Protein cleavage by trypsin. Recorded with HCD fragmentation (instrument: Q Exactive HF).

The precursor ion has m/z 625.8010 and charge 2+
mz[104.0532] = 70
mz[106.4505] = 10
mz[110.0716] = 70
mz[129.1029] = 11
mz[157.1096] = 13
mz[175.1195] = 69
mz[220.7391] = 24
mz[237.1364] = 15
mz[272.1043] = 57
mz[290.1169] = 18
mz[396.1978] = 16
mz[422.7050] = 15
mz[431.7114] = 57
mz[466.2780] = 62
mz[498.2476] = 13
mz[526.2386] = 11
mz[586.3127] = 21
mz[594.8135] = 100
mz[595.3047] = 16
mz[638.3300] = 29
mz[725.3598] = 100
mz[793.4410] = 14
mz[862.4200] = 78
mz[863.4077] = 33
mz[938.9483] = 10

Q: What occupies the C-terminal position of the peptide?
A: It is arginine (R).

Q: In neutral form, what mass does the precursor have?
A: That works out to 1249.587 Da: (m/z − 1.00728) × 2.

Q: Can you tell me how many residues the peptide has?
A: It contains 11 residues.

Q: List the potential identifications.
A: ASMVHSGDYKR, 0.99

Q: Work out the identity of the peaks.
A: 725.3598 (y6), 862.4200 (y7), 110.0716 (immonium H), 104.0532 (immonium M), 175.1195 (y1), 466.2780 (y3), 272.1043 (b3-H2O), 431.7114 (y7 2+), 638.3300 (y5), 290.1169 (b3), 422.7050 (y7-H2O 2+), 237.1364 (internal VH), 498.2476 (a5), 157.1096 (y1-H2O), 526.2386 (b5)

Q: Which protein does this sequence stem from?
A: Large ribosomal subunit protein bL35 (rpmI, Q04KW8, Streptococcus pneumoniae), residues 47 to 57.

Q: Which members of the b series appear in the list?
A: b3 and b5.